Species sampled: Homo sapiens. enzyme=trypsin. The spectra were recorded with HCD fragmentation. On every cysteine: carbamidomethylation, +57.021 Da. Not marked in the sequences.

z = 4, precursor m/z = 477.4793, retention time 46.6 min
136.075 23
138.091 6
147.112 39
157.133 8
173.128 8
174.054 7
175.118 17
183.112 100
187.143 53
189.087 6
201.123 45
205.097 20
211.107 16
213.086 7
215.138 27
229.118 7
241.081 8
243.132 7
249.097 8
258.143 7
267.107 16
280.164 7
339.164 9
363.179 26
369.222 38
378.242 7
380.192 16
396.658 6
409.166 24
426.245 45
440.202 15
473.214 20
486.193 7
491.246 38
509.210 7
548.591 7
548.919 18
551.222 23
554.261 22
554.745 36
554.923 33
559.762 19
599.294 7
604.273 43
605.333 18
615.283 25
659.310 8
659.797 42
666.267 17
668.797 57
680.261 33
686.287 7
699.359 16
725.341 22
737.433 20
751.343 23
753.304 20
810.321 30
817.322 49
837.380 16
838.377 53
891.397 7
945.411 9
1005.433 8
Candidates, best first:
  EVQTIEVYKHEECSR: 0.99
Modified residues: only the fixed ones
Error: -0.5 ppm
Intensity explained: 35%
Protein match: THO complex subunit 6 (THOC6, Q86W42)
Position in protein: 202-216
Measured neutral mass: 1905.888 Da
Order not shown by the fragments: E1-V2, Q3-T4, E12-S14
Interpreted peaks: 136.075 imm. Y; 175.118 y1; 201.123 a2; 211.107 b2-H2O; 229.118 b2; 267.107 y4-H2O 2+; 339.164 b3-H2O; 409.166 y6 2+; 473.214 y7 2+; 551.222 y4; 554.745 y8 2+; 604.273 y9 2+; 659.797 y10-H2O 2+; 668.797 y10 2+; 680.261 y5; 725.341 y11 2+; 817.322 y6; 945.411 y7